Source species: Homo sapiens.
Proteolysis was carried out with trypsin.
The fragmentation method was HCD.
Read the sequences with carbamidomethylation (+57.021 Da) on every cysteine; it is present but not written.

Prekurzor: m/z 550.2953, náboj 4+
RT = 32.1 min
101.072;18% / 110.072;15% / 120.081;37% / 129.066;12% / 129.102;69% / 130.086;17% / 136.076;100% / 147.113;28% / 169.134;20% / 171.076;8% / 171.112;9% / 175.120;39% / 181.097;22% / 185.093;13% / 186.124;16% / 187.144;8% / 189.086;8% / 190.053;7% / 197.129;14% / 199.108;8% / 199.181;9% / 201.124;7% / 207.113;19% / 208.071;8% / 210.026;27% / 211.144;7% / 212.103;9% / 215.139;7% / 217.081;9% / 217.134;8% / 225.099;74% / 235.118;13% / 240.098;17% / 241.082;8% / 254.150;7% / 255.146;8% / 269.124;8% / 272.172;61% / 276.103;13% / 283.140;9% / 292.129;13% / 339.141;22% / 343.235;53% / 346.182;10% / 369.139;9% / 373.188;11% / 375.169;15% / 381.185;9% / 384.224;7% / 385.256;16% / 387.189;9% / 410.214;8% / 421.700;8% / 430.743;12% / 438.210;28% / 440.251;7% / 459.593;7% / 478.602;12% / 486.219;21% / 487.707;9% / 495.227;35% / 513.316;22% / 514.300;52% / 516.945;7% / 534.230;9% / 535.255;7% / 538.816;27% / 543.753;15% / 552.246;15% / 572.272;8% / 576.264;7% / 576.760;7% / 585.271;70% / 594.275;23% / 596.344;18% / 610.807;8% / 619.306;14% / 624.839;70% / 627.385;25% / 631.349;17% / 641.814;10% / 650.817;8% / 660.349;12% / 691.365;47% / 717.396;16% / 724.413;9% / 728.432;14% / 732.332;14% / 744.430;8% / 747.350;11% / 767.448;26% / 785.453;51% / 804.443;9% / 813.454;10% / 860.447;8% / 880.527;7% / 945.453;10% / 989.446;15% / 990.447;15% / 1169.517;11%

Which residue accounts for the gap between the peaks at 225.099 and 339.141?
That is a gap of 114.042, so it matches asparagine (N) (residue mass 114.043).

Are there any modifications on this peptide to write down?
No reportable modification.

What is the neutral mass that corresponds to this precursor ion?
A neutral mass of 2197.152 Da follows from (m/z − 1.00728) × 4.

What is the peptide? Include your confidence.
SHNVPHTSEPTLIGTLGNPVK
Conf.: 0.99
Other contenders: n/a

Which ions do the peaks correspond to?
110.07 = Imm-H; 129.10 = y1-H2O; 130.09 = y1-NH3; 147.11 = y1; 225.10 = b2; 269.12 = internal GNP; 339.14 = b3; 343.24 = y3; 384.22 = y8-H2O^2; 387.19 = b7^2; 410.21 = a4; 421.70 = b8-H2O^2; 438.21 = b4; 440.25 = y4-NH3; 486.22 = b9-H2O^2; 495.23 = b9^2; 514.30 = y5; 543.75 = b10^2; 552.25 = internal PHTSE; 585.27 = b11-H2O^2; 594.28 = b11^2; 627.39 = y6; 641.81 = b12-H2O^2; 650.82 = b12^2; 728.43 = y7; 767.45 = y8-H2O; 785.45 = y8; 880.53 = y9-H2O; 989.45 = b9; 990.45 = b9 isotope

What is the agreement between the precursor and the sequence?
The theoretical m/z is 550.2946, which gives an error of +1.3 ppm.

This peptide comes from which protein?
Dynein axonemal heavy chain 1 (DNAH1, Q9P2D7), residues 3182 to 3202.

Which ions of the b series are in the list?
b2, b3, b4, b7, b9, b10, b11 and b12.

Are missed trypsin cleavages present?
None were missed.